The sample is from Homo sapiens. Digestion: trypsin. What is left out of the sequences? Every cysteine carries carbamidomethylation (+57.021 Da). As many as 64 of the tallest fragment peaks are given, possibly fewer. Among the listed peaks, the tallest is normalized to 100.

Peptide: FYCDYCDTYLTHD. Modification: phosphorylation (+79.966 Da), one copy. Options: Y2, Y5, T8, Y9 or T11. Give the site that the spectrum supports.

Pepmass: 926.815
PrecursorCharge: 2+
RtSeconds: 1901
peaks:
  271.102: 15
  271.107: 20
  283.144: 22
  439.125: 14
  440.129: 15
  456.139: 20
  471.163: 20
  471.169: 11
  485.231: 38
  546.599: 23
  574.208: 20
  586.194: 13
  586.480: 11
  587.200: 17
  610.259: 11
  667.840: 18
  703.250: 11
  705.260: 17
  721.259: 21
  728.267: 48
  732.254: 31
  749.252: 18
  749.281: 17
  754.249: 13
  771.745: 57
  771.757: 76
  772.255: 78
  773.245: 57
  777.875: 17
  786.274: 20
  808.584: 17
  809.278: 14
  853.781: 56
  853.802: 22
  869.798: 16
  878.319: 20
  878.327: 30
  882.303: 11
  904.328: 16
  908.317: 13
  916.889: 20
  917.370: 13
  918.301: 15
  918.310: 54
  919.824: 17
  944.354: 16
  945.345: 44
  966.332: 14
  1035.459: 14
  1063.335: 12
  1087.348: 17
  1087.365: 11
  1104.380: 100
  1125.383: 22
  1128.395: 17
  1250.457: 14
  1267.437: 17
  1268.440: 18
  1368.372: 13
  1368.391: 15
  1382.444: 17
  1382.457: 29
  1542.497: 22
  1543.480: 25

The modification sits at Y9, so the peptide is FYCDYCDTY[Phospho]LTHD. y5 at 728.267 and b8 at 1125.383 can be explained by Y9 but not by T8. Y9 fits y4 at 485.231 and b9 at 1368.391; the alternative, T11, fails to. Y9, not Y5, is consistent with y5 at 728.267, y8 at 1104.380 and b8 at 1125.383.

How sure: high
Fragment annotation:
y2: 271.10
y4: 485.23
y5: 728.27
y7: 944.35
y8: 1104.38
y9: 1267.44
y10: 1382.46
y11: 1542.50
y11(2+): 771.75
b3: 471.17
b4: 586.19
b5: 749.25
b8: 1125.38
b9: 1368.39
a2: 283.14
a5: 721.26
prec-NH3(2+): 918.30
internal YCD: 439.13
y9 isotope: 1268.44